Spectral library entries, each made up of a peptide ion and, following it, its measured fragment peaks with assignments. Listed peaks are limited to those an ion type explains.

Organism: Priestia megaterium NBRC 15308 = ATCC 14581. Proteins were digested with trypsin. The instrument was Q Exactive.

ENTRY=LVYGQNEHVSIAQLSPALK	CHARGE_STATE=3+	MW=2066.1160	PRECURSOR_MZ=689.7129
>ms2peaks
147.113 : 96 (y1);
157.097 : 18 (int. SP-CO);
169.097 : 204 (int. PA);
173.128 : 43 (int. SI-CO);
185.092 : 37 (int. SP);
185.165 : 1000 (a2);
186.087 : 35 (int. GQ);
193.098 : 15 (int. YG-CO);
200.103 : 57 (int. AQ);
201.124 : 73 (int. SI);
209.140 : 34 (int. HV-CO);
213.160 : 230 (b2);
221.092 : 31 (int. YG);
226.083 : 36 (int. NE-H2O);
237.135 : 51 (int. HV);
238.118 : 36 (int. SPA-H2O);
242.150 : 19 (int. QL);
242.186 : 55 (y2-H2O);
244.092 : 19 (int. NE);
256.129 : 115 (int. SPA);
260.197 : 228 (y2);
282.181 : 157 (int. PAL);
300.189 : 41 (int. VSI);
313.187 : 42 (int. IAQ);
331.234 : 64 (y3);
349.150 : 24 (int. YGQ);
363.141 : 27 (int. NEH-H2O);
369.213 : 64 (int. LSPA);
381.151 : 43 (int. NEH);
400.220 : 40 (int. SIAQ);
410.276 : 27 (y4-H2O);
428.286 : 734 (y4);
497.306 : 33 (y5-H2O);
515.319 : 251 (y5);
628.403 : 106 (y6);
632.379 : 18 (y12++);
739.436 : 60 (y7-NH3);
756.465 : 53 (y7);
827.499 : 145 (y8);
837.455 : 15 (y16-H2O++);
927.990 : 31 (y17++);
940.584 : 23 (y9);
1027.615 : 173 (y10);
1126.684 : 89 (y11);
1263.734 : 76 (y12);
1691.907 : 42 (y16);
1837.949 : 34 (y17-NH3)
//
ID confidence: 0.99

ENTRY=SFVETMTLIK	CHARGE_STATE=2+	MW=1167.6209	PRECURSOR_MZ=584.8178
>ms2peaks
207.113 : 1000 (a2);
235.107 : 384 (b2);
334.176 : 28 (b3);
373.282 : 52 (y3);
474.328 : 58 (y4);
532.298 : 18 (y9-H2O++);
605.368 : 54 (y5);
706.416 : 326 (y6);
817.447 : 58 (y7-H2O);
835.461 : 397 (y7);
934.529 : 475 (y8)
//
ID confidence: 0.99

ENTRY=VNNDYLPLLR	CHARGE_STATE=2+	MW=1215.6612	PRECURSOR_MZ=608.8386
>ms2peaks
175.119 : 202 (y1);
183.149 : 50 (int. LP-CO);
186.123 : 21 (a2);
197.092 : 106 (b2-NH3);
202.083 : 15 (int. ND-CO);
211.144 : 69 (int. LP);
214.119 : 159 (b2);
227.176 : 14 (int. LL);
229.093 : 57 (int. NN);
230.077 : 21 (int. ND);
271.176 : 40 (y2-NH3);
279.097 : 16 (int. DY);
288.203 : 34 (y2);
311.135 : 36 (b3-NH3);
324.228 : 47 (int. LPL);
328.161 : 22 (b3);
344.120 : 72 (int. NND);
393.140 : 59 (int. NDY);
401.288 : 23 (y3);
426.161 : 45 (b4-NH3);
443.190 : 25 (b4);
481.314 : 134 (y4-NH3);
498.340 : 1000 (y4);
507.187 : 14 (int. NNDY);
594.397 : 15 (y5-NH3);
611.424 : 410 (y5);
774.487 : 626 (y6);
889.514 : 254 (y7);
986.532 : 81 (y8-NH3);
1003.557 : 368 (y8);
1100.576 : 51 (y9-NH3);
1117.595 : 27 (y9)
//
ID confidence: 0.99